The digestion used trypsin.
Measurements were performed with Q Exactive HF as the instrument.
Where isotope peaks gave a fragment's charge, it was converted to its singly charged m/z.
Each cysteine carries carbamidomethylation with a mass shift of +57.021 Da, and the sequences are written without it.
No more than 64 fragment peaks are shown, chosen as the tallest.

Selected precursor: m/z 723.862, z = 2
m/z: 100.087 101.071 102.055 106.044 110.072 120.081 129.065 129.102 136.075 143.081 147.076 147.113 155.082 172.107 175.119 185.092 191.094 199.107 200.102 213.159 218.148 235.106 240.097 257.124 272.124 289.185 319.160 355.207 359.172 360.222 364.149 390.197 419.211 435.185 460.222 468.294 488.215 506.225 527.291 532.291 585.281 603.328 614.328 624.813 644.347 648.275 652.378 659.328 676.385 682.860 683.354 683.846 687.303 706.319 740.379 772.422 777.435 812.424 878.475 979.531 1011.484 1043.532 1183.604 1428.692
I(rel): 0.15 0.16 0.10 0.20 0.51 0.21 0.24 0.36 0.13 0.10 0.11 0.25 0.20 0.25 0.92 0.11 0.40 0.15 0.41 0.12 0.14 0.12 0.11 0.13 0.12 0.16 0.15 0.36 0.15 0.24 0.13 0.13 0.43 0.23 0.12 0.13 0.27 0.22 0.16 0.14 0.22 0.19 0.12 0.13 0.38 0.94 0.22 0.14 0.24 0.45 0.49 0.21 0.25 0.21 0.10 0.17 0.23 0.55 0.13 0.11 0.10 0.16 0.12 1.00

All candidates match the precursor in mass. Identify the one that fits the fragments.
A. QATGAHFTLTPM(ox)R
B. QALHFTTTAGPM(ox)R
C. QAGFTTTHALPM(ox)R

C

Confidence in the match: firm, 99%
Peak annotations: [(101.071, "a1"), (110.072, "immonium H"), (120.081, "immonium F"), (172.107, "a2"), (175.119, "y1"), (200.102, "b2"), (240.097, "b3-NH3"), (257.124, "b3"), (355.207, "y3-CH4SO"), (419.211, "y3"), (468.294, "y4-CH4SO"), (488.215, "b5-NH3"), (532.291, "y4"), (603.328, "y5"), (676.385, "y6-CH4SO"), (740.379, "y6"), (777.435, "y7-CH4SO"), (979.531, "y9-CH4SO"), (1011.484, "b10-NH3"), (1043.532, "y9")]